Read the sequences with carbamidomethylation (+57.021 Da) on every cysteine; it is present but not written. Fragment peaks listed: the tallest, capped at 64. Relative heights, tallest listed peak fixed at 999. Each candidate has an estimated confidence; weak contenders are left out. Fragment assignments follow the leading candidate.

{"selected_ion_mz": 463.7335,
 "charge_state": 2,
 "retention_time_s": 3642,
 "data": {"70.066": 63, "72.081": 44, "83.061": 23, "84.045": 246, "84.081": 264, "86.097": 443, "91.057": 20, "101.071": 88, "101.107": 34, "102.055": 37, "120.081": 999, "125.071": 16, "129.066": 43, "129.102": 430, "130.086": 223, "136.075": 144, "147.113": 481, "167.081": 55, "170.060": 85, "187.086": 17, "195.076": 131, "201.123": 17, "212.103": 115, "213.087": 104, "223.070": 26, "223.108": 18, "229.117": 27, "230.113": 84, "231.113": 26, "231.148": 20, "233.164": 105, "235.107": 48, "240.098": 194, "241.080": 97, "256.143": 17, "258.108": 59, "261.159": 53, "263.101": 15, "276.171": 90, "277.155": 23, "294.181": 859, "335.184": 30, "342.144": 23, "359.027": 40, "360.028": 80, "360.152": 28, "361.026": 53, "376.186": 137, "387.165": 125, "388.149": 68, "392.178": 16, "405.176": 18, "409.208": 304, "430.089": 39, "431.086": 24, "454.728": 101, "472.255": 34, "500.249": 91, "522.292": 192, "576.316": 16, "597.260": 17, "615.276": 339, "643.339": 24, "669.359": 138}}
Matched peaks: {"imm(E-18)": 84.045, "imm(K-17)": 84.081, "imm(L/I)": 86.097, "a1": 101.071, "imm(K)": 101.107, "imm(E)": 102.055, "imm(F)": 120.081, "y1-18": 129.102, "y1-17": 130.086, "y1": 147.113, "internal LD-28": 201.123, "internal LD": 229.117, "a2": 230.113, "internal FL-28": 233.164, "internal DF-28": 235.107, "b2-18": 240.098, "b2-17": 241.080, "b2": 258.108, "internal FL": 261.159, "internal DF": 263.101, "y2-18": 276.171, "y2-17": 277.155, "y2": 294.181, "y5^2+": 335.184, "internal FLD": 376.186, "b3-18": 387.165, "b3-17": 388.149, "y3-17": 392.178, "b3": 405.176, "y3": 409.208, "prec-18^2+": 454.728, "b4-18": 500.249, "y4": 522.292, "b5-18": 615.276, "y5": 669.359}
Likeliest peptide: QEFLDFK (prob. 0.99)
Modifications: none | Chemical formula: C44H63N9O13 | Monoisotopic mass: 925.4545 Da | Precursor error: -2.2 ppm | Explained intensity: 83% | Bond coverage: 5 of 6 | Protein: Uncharacterized protein (PBR_2193, D8DWW5) | Taxon: Segatella baroniae | Observed mass: 925.452 Da | Residues the ladder does not order: Q1-E2

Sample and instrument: The sample was obtained from Segatella baroniae B14. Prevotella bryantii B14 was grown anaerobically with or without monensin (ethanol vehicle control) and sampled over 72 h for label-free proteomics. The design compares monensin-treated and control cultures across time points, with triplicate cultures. The sample: strain: B14; material: cells; medium: M2-B. enzyme=trypsin. Setup: Q Exactive HF, HCD.